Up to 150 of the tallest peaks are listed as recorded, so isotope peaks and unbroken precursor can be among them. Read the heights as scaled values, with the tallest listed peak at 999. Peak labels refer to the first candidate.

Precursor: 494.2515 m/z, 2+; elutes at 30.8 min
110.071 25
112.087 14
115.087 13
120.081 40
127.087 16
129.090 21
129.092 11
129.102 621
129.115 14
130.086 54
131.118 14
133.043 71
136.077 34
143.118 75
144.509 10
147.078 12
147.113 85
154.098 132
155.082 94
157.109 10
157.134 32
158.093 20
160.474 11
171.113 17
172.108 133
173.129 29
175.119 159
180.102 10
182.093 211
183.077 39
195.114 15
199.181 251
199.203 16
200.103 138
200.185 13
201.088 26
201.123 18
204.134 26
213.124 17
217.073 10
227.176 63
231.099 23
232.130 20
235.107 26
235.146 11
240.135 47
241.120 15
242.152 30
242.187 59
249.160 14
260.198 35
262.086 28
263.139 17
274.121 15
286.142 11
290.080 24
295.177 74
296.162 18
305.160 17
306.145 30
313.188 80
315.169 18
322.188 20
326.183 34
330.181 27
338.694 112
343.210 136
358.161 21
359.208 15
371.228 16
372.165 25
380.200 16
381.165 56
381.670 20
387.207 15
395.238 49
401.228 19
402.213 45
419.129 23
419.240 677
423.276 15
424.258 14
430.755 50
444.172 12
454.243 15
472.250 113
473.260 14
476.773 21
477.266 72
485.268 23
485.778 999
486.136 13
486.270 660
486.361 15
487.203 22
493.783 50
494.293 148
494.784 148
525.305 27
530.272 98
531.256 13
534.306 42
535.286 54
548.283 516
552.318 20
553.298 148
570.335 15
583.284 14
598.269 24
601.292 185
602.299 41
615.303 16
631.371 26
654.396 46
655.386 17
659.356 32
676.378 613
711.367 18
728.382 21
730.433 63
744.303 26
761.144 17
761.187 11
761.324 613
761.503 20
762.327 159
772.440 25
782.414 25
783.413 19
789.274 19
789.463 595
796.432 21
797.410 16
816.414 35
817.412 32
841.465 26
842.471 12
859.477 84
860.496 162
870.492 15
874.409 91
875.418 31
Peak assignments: 175.119 y1, 343.210 y3, 472.250 y4, 601.292 y5, 761.324 y6, 381.165 y6 2+, 874.409 y7, 227.176 b2, 387.207 b3, 157.109 y1-H2O, 158.093 y1-NH3, 326.183 y3-NH3, 454.243 y4-H2O, 583.284 y5-H2O, 744.303 y6-NH3, 372.165 y6-H2O 2+, 199.181 a2, 359.208 a3, 112.087 R-NH3 immonium, 129.115 R immonium, 133.043 C(cam) immonium, 200.185 a2 13C, 381.670 y6 2+ 13C, 602.299 y5 13C, 762.327 y6 13C, 875.418 y7 13C
Call: LLC(cam)EEPAR
Probability: 99%
Share of listed intensity explained: 20%; Cleavages seen: 6 of 7; Species: Danio rerio; Measured neutral mass: 986.488 Da; Order taken from the database: P6-A7

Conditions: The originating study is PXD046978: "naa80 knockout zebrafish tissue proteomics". This sample is of Danio rerio origin. Conditions of this sample: material: gut; genotype: wild type. Proteolysis was carried out with trypsin. Fragmentation was carried out by HCD, with Orbitrap Exploris 480 as the instrument.